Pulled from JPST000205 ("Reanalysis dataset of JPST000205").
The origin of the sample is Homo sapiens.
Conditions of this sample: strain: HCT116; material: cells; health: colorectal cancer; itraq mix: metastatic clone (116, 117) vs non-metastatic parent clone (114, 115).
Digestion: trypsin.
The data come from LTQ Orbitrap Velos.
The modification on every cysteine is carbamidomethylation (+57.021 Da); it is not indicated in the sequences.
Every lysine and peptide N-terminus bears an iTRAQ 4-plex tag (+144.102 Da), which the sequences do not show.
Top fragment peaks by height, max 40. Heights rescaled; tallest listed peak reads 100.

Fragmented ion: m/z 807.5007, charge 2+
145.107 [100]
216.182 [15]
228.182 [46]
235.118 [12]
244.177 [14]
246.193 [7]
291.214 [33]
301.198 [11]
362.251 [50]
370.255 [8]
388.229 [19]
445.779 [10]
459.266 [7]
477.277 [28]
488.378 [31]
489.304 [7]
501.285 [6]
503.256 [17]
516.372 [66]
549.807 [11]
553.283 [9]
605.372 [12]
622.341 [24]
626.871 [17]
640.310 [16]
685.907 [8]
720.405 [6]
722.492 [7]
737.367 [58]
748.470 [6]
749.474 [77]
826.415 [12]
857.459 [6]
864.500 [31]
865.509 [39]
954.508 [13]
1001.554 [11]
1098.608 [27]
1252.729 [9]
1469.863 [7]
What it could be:
  VKPHDKDAK (probable)
Modifications: only the fixed ones; Theoretical neutral mass: 1612.9748 Da; Precursor mass error: +7.5 ppm; Bond coverage: 8 of 8; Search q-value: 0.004; Protein match: Serine/threonine-protein phosphatase 5 (PPP5C, P53041); Protein's organism: Homo sapiens; Precursor neutral mass: 1612.987 Da; Stretches of unproven order: none
Ion assignments:
  291.214 y1
  362.251 y2
  477.277 y3
  749.474 y4
  864.500 y5
  1001.554 y6
  501.285 y6^2
  1098.608 y7
  549.807 y7^2
  685.907 y8^2
  244.177 b1
  516.372 b2
  865.509 b5
  1252.729 b7
  626.871 b7^2
  459.266 y3-H2O
  216.182 a1
  488.378 a2
  235.118 internal PH
  370.255 internal KP
  388.229 internal DK
  503.256 internal DKD
  622.341 internal KPHD
  640.310 internal HDKD
  737.367 internal PHDKD
  145.107 whole tag